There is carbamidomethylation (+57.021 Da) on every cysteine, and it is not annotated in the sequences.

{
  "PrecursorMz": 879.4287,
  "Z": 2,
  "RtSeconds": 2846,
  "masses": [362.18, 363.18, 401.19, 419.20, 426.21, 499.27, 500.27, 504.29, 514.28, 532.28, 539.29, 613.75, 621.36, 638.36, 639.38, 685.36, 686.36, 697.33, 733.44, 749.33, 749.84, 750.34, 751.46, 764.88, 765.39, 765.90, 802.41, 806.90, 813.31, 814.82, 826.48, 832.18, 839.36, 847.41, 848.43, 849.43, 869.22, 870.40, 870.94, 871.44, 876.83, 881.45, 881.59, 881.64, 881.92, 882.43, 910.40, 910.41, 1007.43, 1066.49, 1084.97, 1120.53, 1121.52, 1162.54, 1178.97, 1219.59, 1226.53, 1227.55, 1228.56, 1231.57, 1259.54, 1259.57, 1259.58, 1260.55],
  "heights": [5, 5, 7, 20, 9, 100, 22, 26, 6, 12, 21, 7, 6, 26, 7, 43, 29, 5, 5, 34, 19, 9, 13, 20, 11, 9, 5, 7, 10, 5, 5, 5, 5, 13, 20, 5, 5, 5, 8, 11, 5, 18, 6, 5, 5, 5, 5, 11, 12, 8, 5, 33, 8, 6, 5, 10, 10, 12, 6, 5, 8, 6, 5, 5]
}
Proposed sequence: FITGICM[Oxidation]AYWPINR (prob. 0.99)
Modified residues: oxidation on M7
Precursor mass error: -0.0 ppm
Matched intensity: 46%
Backbone bonds with an ion: 9 of 13
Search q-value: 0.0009
Precursor neutral mass: 1756.843 Da
Assigned peaks: y4+ = 499.27, y5+ = 685.36, y6+ = 848.43, y8+ = 1066.49, y9+ = 1226.53, y9++ = 613.75, y12++ = 749.33, b3+ = 362.18, b4+ = 419.20, b5+ = 532.28, b7+ = 839.36, b8+ = 910.41, b10+ = 1259.54, b4-H2O+ = 401.19, b5-H2O+ = 514.28, a5+ = 504.29, a10+ = 1231.57, p-H2O++ = 870.40, y4+ M+1 = 500.27, y6+ M+1 = 849.43

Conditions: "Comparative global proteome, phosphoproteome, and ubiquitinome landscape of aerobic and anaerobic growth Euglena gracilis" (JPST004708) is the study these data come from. Sample origin: Euglena gracilis. Recorded for this sample: strain: NIES-48; material: cells; treatment: anaerobic (sealed, dark, no shaking, 2 days); medium: nitrogen-free modified Cramer-Myers medium pH 3.5; extract: K-epsilon-GG ubiquitin remnant peptide enrichment; method: timsTOF HT, 60 min gradient, DDA. Peptides were produced with trypsin as the protease. Low-resolution MS/MS; allow 0.5 m/z on fragment masses.